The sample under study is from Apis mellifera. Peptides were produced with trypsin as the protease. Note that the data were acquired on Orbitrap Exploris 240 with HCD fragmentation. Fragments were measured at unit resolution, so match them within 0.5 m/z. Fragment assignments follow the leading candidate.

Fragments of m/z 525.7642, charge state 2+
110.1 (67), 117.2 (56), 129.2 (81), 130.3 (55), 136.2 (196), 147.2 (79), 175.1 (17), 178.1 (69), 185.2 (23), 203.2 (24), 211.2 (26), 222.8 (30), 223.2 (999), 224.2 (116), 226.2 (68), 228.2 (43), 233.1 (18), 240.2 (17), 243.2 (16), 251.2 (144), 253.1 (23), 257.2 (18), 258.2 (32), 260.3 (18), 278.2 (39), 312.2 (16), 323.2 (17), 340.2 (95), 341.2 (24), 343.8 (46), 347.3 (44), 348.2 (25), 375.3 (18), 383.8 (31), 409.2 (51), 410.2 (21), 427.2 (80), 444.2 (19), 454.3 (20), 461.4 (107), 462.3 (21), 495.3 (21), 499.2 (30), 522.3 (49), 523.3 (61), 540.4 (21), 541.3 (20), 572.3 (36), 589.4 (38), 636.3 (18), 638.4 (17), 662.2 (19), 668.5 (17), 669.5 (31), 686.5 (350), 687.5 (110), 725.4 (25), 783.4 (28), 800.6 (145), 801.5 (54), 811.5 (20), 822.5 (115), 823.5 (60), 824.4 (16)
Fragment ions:
129.2,y1-H2O
136.2,imm. Y
147.2,y1
223.2,a2
251.2,b2
260.3,y2
343.8,y6++
461.4,y4
589.4,y5
669.5,y6-NH3
686.5,y6
687.5,y6 M+1
783.4,y7-NH3
800.6,y7
801.5,y7 M+1
First choice: SYNPQNSIK
Estimated confidence: 0.99
Could also be: -
Modified residues: none; Molecular formula: C45H71N13O16; Calculated mass: 1049.5142 Da; Mass error: -0.3 ppm; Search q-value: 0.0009; From protein: Dolichyl-diphosphooligosaccharide--protein glycosyltransferase 48 kDa subunit (552051, A0A7M7IM62); Neutral mass: 1049.514 Da